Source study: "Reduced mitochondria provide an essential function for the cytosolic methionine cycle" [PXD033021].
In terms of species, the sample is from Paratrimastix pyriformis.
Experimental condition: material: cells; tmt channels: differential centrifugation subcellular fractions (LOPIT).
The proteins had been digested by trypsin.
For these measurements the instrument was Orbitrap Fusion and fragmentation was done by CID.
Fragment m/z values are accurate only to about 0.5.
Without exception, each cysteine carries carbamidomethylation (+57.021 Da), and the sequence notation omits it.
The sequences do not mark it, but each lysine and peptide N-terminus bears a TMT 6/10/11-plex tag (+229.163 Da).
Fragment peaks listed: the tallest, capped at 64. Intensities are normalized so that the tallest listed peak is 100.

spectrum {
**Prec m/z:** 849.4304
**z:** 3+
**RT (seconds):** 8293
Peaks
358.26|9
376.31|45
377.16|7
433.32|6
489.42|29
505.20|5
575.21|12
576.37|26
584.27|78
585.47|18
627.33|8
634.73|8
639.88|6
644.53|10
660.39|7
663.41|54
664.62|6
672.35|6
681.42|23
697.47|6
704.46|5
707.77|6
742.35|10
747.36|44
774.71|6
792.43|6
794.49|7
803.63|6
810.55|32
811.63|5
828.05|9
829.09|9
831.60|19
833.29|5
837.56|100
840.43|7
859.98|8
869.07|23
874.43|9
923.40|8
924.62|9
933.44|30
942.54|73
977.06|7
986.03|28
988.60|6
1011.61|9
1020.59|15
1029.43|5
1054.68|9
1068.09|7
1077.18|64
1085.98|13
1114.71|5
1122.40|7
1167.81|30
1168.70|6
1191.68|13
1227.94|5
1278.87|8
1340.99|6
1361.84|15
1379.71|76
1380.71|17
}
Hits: {"LLECESDDSTPM[+15.9949]LFSSLK": "99%"}
Chemical formula: C104[13C]8H182N22[15N]2O38S2; Precursor mass error: -0.1 ppm; Bond coverage: 9 of 17; Protein match: Transmembrane 9 superfamily member (PAPYR_7008, A0ABQ8UI02); Position in protein: 97-114
Ion assignments: 358.26 y1-H2O+, 376.31 y1+, 377.16 y1+ isotope, 489.42 y2+, 576.37 y3+, 584.27 y8++, 639.88 b9++, 663.41 y4+, 681.42 b10-H2O++, 810.55 y5+, 811.63 y5+ isotope, 828.05 y13-H2O++, 859.98 b13-H2O++, 869.07 b13++, 874.43 b5+, 933.44 b14-H2O++, 942.54 b14++, 977.06 b15-H2O++, 986.03 b15++, 1020.59 b16-H2O++, 1029.43 b16++, 1077.18 b17-H2O++, 1085.98 b17++, 1167.81 y8+, 1168.70 y8+ isotope, 1191.68 b8+, 1379.71 b10+, 1380.71 b10+ isotope